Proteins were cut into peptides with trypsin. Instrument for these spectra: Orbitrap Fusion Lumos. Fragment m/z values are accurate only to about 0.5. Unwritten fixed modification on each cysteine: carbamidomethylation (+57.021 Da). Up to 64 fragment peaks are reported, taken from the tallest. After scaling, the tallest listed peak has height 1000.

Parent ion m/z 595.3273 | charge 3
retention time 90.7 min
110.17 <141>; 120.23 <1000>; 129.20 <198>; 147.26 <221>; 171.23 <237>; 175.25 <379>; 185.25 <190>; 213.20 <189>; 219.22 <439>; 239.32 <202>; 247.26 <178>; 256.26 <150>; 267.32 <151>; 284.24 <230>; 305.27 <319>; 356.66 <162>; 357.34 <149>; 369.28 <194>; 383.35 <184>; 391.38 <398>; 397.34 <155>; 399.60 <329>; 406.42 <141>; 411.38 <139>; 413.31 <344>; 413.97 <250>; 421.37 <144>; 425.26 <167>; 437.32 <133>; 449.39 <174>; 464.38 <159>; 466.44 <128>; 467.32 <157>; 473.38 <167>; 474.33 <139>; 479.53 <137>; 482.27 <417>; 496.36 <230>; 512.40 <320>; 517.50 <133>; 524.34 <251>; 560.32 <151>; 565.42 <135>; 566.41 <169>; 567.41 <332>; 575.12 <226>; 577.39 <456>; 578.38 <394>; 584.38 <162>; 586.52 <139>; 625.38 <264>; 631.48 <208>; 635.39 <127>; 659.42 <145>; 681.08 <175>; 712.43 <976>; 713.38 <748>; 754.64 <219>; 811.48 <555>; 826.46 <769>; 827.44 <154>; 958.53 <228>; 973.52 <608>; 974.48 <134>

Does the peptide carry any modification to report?
No, there is none to report.

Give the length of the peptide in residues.
15 residues long.

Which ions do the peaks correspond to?
y1 +K at 147.26, y3 +HE at 413.31, y4 +V at 512.40, y5 +L at 625.38, y6 +S at 712.43, y7 +V at 811.48, y7++ at 406.42, y8 +F at 958.53, b5 at 584.38, b6++ +E at 357.34, b7 +L at 826.46, b7++ at 413.97, b8 +F at 973.52, b4-H2O at 437.32, imm. H at 110.17, imm. F at 120.23, b7 13C at 827.44, b8 13C at 974.48

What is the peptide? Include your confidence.
ANRLEELFVSLVHEK (near certain)

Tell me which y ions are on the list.
y1, y3, y4, y5, y6, y7 and y8.

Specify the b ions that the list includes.
b5, b6, b7 and b8.

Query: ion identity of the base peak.
mz=120.23; ion=imm. F; description=the immonium ion of phenylalanine

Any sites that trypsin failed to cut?
1 in total, after R3.